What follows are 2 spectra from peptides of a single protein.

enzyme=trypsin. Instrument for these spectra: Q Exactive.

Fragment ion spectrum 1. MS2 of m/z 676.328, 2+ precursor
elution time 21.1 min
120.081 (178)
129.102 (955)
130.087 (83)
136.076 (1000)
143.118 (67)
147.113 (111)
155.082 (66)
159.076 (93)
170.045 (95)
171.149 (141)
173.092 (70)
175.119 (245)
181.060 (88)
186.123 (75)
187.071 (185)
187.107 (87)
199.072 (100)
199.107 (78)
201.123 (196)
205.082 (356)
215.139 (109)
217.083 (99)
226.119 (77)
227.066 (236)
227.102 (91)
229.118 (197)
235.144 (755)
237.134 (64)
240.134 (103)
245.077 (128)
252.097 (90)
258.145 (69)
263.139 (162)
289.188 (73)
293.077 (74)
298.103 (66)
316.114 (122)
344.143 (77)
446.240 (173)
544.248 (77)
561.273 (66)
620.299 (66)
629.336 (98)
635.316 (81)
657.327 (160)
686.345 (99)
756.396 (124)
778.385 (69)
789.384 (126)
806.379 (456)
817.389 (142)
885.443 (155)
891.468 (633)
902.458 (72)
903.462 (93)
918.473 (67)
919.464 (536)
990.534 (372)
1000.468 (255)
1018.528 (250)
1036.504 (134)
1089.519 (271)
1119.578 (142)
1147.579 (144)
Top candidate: YVSERGNIVEDA
Confidence in the match: 0.99
Peak assignments:
120.081 (178) (none)
129.102 (955) (none)
130.087 (83) (none)
136.076 (1000) (imm. Y)
143.118 (67) (none)
147.113 (111) (none)
155.082 (66) (none)
159.076 (93) (none)
170.045 (95) (none)
171.149 (141) (none)
173.092 (70) (none)
175.119 (245) (none)
181.060 (88) (none)
186.123 (75) (none)
187.071 (185) (y2-H2O)
187.107 (87) (none)
199.072 (100) (none)
199.107 (78) (none)
201.123 (196) (none)
205.082 (356) (y2)
215.139 (109) (none)
217.083 (99) (none)
226.119 (77) (none)
227.066 (236) (none)
227.102 (91) (none)
229.118 (197) (none)
235.144 (755) (a2)
237.134 (64) (none)
240.134 (103) (none)
245.077 (128) (none)
252.097 (90) (none)
258.145 (69) (none)
263.139 (162) (b2)
289.188 (73) (none)
293.077 (74) (none)
298.103 (66) (none)
316.114 (122) (y3-H2O)
344.143 (77) (internal VED)
446.240 (173) (none)
544.248 (77) (none)
561.273 (66) (none)
620.299 (66) (none)
629.336 (98) (none)
635.316 (81) (b5)
657.327 (160) (none)
686.345 (99) (none)
756.396 (124) (none)
778.385 (69) (a7)
789.384 (126) (none)
806.379 (456) (b7)
817.389 (142) (none)
885.443 (155) (none)
891.468 (633) (a8)
902.458 (72) (none)
903.462 (93) (none)
918.473 (67) (none)
919.464 (536) (b8)
990.534 (372) (a9)
1000.468 (255) (none)
1018.528 (250) (b9)
1036.504 (134) (none)
1089.519 (271) (y10)
1119.578 (142) (a10)
1147.579 (144) (b10)

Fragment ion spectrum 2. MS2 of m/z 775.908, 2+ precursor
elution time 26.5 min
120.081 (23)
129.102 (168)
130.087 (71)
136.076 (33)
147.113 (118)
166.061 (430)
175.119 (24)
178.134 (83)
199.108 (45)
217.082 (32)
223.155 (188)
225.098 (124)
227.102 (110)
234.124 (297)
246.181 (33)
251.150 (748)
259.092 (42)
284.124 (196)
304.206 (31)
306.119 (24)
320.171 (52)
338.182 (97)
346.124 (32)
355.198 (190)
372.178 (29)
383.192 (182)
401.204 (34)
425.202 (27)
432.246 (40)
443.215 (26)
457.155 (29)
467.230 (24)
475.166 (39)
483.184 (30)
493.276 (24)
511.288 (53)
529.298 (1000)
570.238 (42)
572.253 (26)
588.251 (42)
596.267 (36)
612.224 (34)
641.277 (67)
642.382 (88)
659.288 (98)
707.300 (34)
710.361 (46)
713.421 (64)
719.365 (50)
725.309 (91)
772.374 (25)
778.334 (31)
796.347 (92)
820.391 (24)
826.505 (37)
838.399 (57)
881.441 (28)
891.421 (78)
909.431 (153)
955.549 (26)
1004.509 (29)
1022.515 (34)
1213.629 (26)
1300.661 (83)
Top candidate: IHSEEELAIPEGVK
Confidence in the match: 0.99
Peak assignments:
120.081 (23) (none)
129.102 (168) (y1-H2O)
130.087 (71) (y1-NH3)
136.076 (33) (none)
147.113 (118) (y1)
166.061 (430) (none)
175.119 (24) (none)
178.134 (83) (none)
199.108 (45) (internal PE-CO)
217.082 (32) (internal SE)
223.155 (188) (a2)
225.098 (124) (internal HS)
227.102 (110) (internal PE)
234.124 (297) (none)
246.181 (33) (y2)
251.150 (748) (b2)
259.092 (42) (internal EE)
284.124 (196) (internal PEG)
304.206 (31) (none)
306.119 (24) (none)
320.171 (52) (b3-H2O)
338.182 (97) (b3)
346.124 (32) (internal SEE)
355.198 (190) (none)
372.178 (29) (internal EEL)
383.192 (182) (internal PEGV)
401.204 (34) (none)
425.202 (27) (none)
432.246 (40) (y4)
443.215 (26) (internal EELA)
457.155 (29) (none)
467.230 (24) (b4)
475.166 (39) (internal SEEE)
483.184 (30) (internal HSEE)
493.276 (24) (none)
511.288 (53) (y5-H2O)
529.298 (1000) (y5)
570.238 (42) (none)
572.253 (26) (none)
588.251 (42) (none)
596.267 (36) (b5)
612.224 (34) (none)
641.277 (67) (none)
642.382 (88) (y6)
659.288 (98) (none)
707.300 (34) (b6-H2O)
710.361 (46) (y13-H2O^2)
713.421 (64) (y7)
719.365 (50) (y13^2)
725.309 (91) (b6)
772.374 (25) (none)
778.334 (31) (none)
796.347 (92) (none)
820.391 (24) (b7-H2O)
826.505 (37) (y8)
838.399 (57) (b7)
881.441 (28) (a8)
891.421 (78) (b8-H2O)
909.431 (153) (b8)
955.549 (26) (y9)
1004.509 (29) (b9-H2O)
1022.515 (34) (b9)
1213.629 (26) (y11)
1300.661 (83) (y12)

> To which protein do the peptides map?
Ribosomal protein L6 (AA0117_g6418, A0A177DJV1, Alternaria alternata).

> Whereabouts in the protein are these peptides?
IHSEEELAIPEGVK (4-17), YVSERGNIVEDA (182-193).

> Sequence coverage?
The sequence coverage is 26 of 193 residues, equal to 13%.